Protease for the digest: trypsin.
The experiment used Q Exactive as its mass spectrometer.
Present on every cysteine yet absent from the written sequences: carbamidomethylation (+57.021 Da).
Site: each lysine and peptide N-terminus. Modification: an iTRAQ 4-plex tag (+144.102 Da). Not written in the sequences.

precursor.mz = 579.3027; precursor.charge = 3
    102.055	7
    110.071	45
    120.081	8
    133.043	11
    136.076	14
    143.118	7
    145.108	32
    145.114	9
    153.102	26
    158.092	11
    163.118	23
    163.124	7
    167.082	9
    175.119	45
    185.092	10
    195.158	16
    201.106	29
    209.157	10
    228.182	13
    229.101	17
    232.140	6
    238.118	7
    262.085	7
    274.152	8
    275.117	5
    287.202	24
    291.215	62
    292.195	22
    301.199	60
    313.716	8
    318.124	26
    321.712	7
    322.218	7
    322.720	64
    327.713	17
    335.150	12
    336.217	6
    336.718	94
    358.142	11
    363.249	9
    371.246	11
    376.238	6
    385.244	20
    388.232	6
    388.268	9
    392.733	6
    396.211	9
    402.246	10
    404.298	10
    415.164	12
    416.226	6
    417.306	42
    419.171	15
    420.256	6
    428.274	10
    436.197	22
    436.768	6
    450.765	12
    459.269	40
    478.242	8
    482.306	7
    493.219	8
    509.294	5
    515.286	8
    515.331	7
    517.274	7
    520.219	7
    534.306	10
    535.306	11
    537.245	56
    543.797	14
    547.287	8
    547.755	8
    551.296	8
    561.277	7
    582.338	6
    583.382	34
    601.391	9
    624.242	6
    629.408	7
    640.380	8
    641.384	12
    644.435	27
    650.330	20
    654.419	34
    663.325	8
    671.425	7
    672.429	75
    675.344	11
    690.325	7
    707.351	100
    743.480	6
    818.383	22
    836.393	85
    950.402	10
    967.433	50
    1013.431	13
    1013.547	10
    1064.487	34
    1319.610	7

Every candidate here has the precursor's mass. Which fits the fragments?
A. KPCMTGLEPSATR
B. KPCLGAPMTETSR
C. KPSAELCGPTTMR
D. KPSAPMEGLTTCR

Answer: D, KPSAPMEGLTTCR.

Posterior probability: 90%
Assignments:
ion	m/z
immonium E	102.06
immonium C(cam)	133.04
whole tag	145.11
y_1-NH3	158.09
internal PS-H2O	167.08
y_1	175.12
internal PS	185.09
internal PM-CO	201.11
b_1++	209.16
internal PM	229.10
internal TC	262.09
b_3-H2O++	292.20
b_3++	301.20
y_2-NH3	318.12
b_4-H2O++	327.71
y_2	335.15
b_4++	336.72
internal PME	358.14
b_5-H2O++	376.24
b_5++	385.24
internal PMEG	415.16
b_1	417.31
y_3-NH3	419.17
y_3	436.20
b_6++	450.77
b_7++	515.29
y_4-NH3	520.22
y_4	537.25
b_8++	543.80
b_3-H2O	583.38
b_3	601.39
a_4	644.44
y_5	650.33
b_4-H2O	654.42
b_4	672.43
y_6-NH3	690.33
y_6	707.35
y_7-H2O	818.38
y_7	836.39
y_8-NH3	950.40
y_8	967.43
y_9	1064.49
y_12	1319.61